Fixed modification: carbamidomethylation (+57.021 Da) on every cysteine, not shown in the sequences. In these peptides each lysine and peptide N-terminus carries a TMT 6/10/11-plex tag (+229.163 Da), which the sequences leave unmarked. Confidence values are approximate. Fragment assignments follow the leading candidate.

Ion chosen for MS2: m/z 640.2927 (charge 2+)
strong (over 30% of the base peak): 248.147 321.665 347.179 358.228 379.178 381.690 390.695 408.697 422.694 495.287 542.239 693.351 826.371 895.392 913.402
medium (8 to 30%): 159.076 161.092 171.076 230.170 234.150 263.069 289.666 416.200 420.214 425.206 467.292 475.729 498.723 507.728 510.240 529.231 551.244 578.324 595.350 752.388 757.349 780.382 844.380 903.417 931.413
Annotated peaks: 161.09 y2; 358.23 b1; 495.29 b2; 757.35 b4; 844.38 b5; 422.69 b5^2+; 931.41 b6; 578.32 b3-64; 693.35 b4-64; 780.38 b5-64; 826.37 b5-18; 913.40 b6-18; 507.73 b7-18^2+; 551.24 b8-18^2+; 467.29 a2; 903.42 a6; 230.17 cleaved tag
Peptide: QHM[Oxidation]DSSTSAA
Chance of being right: 0.99
Modified residues: oxidation on M3; Calculated monoisotopic mass: 1278.5713 Da; Precursor error: -0.4 ppm; Explained intensity: 42%; Bond coverage: 6 of 9; Protein match: Ribonuclease pancreatic (RNASE1, P61823); Position in protein: 37-46; Taxon: Bos taurus; Observed mass: 1278.571 Da; Peptide ends: one end was not made by the enzyme; Order not fixed by the main ion series: M3-D4, T7-S8

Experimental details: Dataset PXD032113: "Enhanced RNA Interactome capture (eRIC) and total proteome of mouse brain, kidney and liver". The material is from Mus musculus. Experimental condition: strain: C57BL/6J; genotype: wild type. Enzymatic digestion was performed using trypsin. Spectra from Orbitrap Fusion Lumos.